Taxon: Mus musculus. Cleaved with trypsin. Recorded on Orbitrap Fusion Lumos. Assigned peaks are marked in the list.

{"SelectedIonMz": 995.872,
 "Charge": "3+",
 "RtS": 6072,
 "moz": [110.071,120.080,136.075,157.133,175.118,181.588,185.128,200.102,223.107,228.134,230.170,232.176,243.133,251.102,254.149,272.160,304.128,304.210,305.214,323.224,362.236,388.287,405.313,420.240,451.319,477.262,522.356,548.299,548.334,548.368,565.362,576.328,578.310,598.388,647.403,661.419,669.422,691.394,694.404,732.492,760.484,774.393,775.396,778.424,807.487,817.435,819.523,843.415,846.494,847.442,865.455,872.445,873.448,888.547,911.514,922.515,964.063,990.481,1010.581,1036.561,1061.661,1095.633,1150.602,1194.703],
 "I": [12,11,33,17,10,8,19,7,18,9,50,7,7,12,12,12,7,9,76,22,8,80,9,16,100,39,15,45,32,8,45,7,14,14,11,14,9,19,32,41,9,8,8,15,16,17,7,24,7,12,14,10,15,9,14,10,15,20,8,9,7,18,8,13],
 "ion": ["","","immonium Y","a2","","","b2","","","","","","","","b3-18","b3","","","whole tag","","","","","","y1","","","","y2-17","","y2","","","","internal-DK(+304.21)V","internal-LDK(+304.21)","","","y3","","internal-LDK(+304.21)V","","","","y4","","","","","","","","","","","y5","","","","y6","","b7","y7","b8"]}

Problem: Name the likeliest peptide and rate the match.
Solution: LASYLDK(+304.21)VQALEEANNDLENK(+304.21) [high, 99%]

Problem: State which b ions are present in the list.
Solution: b2, b3, b7 and b8.

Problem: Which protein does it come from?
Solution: Keratin, type I cytoskeletal 9 (KRT9, P35527, Homo sapiens), residues 164 to 184.